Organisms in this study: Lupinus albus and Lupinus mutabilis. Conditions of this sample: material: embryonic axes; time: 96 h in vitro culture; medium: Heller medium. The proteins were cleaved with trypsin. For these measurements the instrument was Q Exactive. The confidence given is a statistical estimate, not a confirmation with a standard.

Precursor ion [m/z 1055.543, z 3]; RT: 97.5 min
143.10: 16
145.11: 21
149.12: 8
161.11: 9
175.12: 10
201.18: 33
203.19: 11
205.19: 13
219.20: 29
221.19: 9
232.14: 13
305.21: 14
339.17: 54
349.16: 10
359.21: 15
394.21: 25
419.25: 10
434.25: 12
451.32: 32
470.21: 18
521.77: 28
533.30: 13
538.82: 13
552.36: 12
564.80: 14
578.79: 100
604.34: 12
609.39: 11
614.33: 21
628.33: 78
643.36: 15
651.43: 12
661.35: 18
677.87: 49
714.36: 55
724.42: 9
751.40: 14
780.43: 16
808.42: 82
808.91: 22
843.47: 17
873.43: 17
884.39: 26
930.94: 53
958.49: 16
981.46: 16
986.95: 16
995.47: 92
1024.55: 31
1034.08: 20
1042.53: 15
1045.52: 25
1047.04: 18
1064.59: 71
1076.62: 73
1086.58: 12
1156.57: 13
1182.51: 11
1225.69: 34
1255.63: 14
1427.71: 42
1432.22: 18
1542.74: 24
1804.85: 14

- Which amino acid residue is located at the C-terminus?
  Lysine [K].

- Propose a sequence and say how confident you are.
  1. [+304.2054]-NNAGFPHNVVFDEDEIPGGVDVSK[+304.2054]: very high, 99%

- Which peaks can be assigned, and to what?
  y1 451.32; b1 419.25; b2 533.30; b3 604.34; b4 661.35; b5 808.42; b7 1042.53; b7^2+ 521.77; b8 1156.57; b8^2+ 578.79; b9 1255.63; b9^2+ 628.33; b10^2+ 677.87; b11^2+ 751.40; b12^2+ 808.91; b13^2+ 873.43; b14^2+ 930.94; b15^2+ 995.47; b4-18 643.36; b15-17^2+ 986.95; a5 780.43; internal-PHN 349.16; cleaved tag 305.21

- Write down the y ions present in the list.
  y1.

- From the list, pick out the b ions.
  b1, b2, b3, b4, b5, b7, b8, b9, b10, b11, b12, b13, b14 and b15.

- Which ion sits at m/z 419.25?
  The peak at m/z 419.25 is assigned to b1, which represents the first residue (N), charge 1+.

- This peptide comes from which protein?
  Plastocyanin (LLUT_LOCUS29755, A0AAV1Y4J8, Lupinus luteus), residues 99 to 122.